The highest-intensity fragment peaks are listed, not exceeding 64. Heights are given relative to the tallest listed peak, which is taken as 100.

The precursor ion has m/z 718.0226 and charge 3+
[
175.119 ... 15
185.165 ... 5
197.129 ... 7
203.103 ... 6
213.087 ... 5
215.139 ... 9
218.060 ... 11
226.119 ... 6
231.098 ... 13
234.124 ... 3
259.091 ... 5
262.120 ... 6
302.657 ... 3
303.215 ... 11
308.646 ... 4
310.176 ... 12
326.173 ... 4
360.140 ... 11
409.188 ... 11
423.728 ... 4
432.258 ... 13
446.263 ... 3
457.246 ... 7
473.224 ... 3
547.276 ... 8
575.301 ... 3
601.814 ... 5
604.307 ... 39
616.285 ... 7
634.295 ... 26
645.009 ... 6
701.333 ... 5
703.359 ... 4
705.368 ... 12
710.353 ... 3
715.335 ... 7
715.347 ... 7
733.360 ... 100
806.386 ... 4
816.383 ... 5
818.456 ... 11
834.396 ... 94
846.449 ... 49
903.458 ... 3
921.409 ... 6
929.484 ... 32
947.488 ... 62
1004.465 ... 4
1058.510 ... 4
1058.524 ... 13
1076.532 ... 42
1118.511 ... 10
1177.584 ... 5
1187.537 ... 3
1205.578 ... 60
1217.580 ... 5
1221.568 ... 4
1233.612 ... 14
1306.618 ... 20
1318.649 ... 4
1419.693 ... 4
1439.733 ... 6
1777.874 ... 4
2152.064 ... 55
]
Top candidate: RFENSVITEEITEGDEKR (99%)
PTMs: none; Calculated monoisotopic mass: 2151.0444 Da; Precursor error: +0.7 ppm; Matched intensity: 85%; Bond coverage: 13 of 17; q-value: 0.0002; Protein match: Biotin carboxylase (SMACR_09567, A0A8S8ZG96); Organism: Sordaria macrospora; Precursor neutral mass: 2151.046 Da; Order not shown by the fragments: R1-S5
What each peak is: 175.119 y1 | 197.129 int. IT-H2O | 203.103 int. TE-CO | 213.087 int. TE-H2O | 215.139 int. IT | 231.098 int. TE | 259.091 int. EE | 302.657 y5++ | 303.215 y2 | 308.646 b5-H2O++ | 360.140 int. TEE | 409.188 y7-NH3++ | 423.728 b7++ | 432.258 y3 | 473.224 int. ITEE | 547.276 y4 | 604.307 y5 | 616.285 b5-H2O | 634.295 b5 | 705.368 a6 | 710.353 b12++ | 715.335 y6-H2O | 715.347 b6-H2O | 733.360 b6 | 816.383 y7-H2O | 818.456 a7 | 834.396 y7 | 846.449 b7 | 929.484 b8-H2O | 947.488 b8 | 1058.510 y9-H2O | 1058.524 b9-H2O | 1076.532 b9 | 1177.584 a10 | 1187.537 y10-H2O | 1205.578 b10 | 1306.618 y11 | 1318.649 b11 | 1419.693 b12 | 2152.064 p

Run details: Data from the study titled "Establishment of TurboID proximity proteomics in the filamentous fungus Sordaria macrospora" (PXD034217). Derived from Sordaria macrospora. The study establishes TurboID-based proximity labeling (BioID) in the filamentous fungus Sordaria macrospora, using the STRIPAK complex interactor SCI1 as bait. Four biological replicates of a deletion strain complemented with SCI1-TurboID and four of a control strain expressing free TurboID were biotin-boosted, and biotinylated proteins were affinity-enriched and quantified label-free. Sample details: material: mycelium; medium: Sordaria Westergaard's medium with 50 nM biotin and 40 mg/L arginine; time: 4 days growth; treatment: biotin boost 10 µM, 30 min; extract: biotin affinity purification (Strep-Tactin). The protease here was trypsin. Spectra were acquired on Q Exactive HF. Fragment m/z values are singly charged equivalents where a charge could be assigned, and as recorded otherwise.